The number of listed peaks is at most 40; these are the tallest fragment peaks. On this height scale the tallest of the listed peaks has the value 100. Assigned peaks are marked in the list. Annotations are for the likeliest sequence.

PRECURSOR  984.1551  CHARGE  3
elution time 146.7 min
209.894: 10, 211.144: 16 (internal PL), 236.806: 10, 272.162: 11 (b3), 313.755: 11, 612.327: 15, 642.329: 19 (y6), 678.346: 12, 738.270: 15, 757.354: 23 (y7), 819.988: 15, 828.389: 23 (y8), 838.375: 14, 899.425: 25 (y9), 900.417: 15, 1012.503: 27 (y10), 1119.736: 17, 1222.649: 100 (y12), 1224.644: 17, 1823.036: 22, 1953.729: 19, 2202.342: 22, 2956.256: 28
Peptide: SAIMFNLQEPYFTWPLIAADGGYAFK (possible); else SALMFNLQEPYFTWPLIAADGGYAFK (possible)
These differ only by I and L, which have the same mass.

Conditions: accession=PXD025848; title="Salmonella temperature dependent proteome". The sample derives from Salmonella enterica subsp. enterica serovar Typhimurium str. 14028S. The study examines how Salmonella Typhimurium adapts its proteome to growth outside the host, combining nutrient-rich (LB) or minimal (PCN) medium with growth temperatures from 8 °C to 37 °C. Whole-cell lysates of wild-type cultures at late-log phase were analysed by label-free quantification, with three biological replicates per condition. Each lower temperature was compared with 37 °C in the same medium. Conditions of this sample: strain: 14028s (NCTC 12023); genotype: wild type; material: whole cell lysate; treatment: growth temperature 20 °C; medium: LB medium. Digestion: trypsin. Spectrometer: Q Exactive.